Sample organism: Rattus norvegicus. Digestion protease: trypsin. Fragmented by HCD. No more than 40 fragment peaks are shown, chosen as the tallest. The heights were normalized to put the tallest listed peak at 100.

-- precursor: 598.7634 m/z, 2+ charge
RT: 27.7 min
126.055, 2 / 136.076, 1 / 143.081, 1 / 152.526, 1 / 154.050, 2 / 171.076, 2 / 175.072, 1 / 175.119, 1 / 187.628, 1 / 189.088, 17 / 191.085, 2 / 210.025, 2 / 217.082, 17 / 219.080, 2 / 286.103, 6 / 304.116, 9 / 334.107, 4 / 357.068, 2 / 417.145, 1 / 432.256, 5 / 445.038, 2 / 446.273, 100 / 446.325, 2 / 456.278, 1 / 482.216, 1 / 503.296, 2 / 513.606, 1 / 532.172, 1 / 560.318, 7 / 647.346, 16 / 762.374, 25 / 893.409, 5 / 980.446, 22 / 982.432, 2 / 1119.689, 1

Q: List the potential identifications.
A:
- SESMDSGAGSIR: near certain

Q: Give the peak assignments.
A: 762.374 (y8) | 980.446 (y10) | 189.088 (a2) | 217.082 (b2) | 647.346 (y7) | 304.116 (b3) | 560.318 (y6) | 286.103 (b3-H2O) | 893.409 (y9) | 432.256 (y4) | 334.107 (internal SMD) | 191.085 (internal SM-CO) | 219.080 (internal SM) | 503.296 (y5) | 417.145 (b4-H2O) | 532.172 (b5-H2O) | 175.119 (y1) | 482.216 (y10-NH3++)